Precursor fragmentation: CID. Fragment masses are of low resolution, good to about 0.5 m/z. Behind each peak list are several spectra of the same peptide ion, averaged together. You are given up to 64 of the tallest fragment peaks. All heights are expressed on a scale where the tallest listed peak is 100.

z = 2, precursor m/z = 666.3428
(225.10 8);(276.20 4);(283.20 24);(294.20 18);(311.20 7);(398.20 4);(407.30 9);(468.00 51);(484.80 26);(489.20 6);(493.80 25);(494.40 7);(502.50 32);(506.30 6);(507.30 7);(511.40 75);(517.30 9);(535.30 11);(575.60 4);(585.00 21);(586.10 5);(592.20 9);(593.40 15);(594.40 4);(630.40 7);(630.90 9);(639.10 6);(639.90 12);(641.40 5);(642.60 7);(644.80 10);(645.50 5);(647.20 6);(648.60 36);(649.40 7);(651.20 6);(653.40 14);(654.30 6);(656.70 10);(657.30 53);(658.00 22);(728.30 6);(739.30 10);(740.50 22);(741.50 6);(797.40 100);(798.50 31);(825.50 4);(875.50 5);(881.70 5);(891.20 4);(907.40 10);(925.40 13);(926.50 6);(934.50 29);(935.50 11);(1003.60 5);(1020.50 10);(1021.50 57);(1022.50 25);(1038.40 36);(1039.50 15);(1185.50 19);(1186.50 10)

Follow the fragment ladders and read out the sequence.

The 2+ precursor ion, m/z 666.3428, has neutral mass 1330.671 Da.

y series (read from the C-terminus; start 19.018, water plus a proton):
y2 294.20: +275.18 = a gap (could be F + K/Q, or K/Q + M(+15.99), in either order)
y3 407.30: +113.10 = L/I
y4 506.30: +99.00 = V
y5 593.40: +87.10 = S
y6 740.50: +147.10 = F
y7 797.40: +56.90 = G
y8 934.50: +137.10 = H
y9 1021.50: +87.00 = S
Last y ion to whole peptide (MH+): 310.18 = a gap (could be F + Y, or M(+15.99) + Y, in either order)

Here is the b series, read from the N-terminus and starting from a proton (1.007):
b2 311.20: +310.19 = a gap (could be F + Y, or M(+15.99) + Y, in either order)
b3 398.20: +87.00 = S
b4 535.30: +137.10 = H
b5 592.20: +56.90 = G
b6 739.30: +147.10 = F
b? 925.40: +186.10 = a gap (could be W, or A + D, or E + G, or S + V, in either order)
b? 1038.40: +113.00 = L/I
b? 1185.50: +147.10 = F
Spacing between the final b ion and MH+ minus water: 128.17 = K/Q

Partial sequence: [gap 310.19]SHGFSVLF(K/Q). L is written for L/I.

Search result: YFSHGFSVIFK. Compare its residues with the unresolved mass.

YF accounts for the 310.19 gap (calc. 310.132).
Calculated mass 1330.671 Da; observed 1330.671 Da.

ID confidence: 0.99
Ion assignments: {"294.20": "y2", "407.30": "y3", "506.30": "y4", "593.40": "y5", "740.50": "y6", "797.40": "y7", "934.50": "y8", "468.00": "y8(2+)", "1021.50": "y9", "511.40": "y9(2+)", "585.00": "y10(2+)", "311.20": "b2", "398.20": "b3", "535.30": "b4", "592.20": "b5", "739.30": "b6", "925.40": "b8", "1038.40": "b9", "1185.50": "b10", "276.20": "y2-H2O", "489.20": "y4-NH3", "1003.60": "y9-H2O", "502.50": "y9-H2O(2+)", "517.30": "b4-H2O", "907.40": "b8-H2O", "1020.50": "b9-H2O", "283.20": "a2", "507.30": "a4", "657.30": "prec-H2O(2+)", "594.40": "y5+i", "741.50": "y6+i", "798.50": "y7+i", "926.50": "b8+i", "935.50": "y8+i", "1022.50": "y9+i", "1039.50": "b9+i", "1186.50": "b10+i"}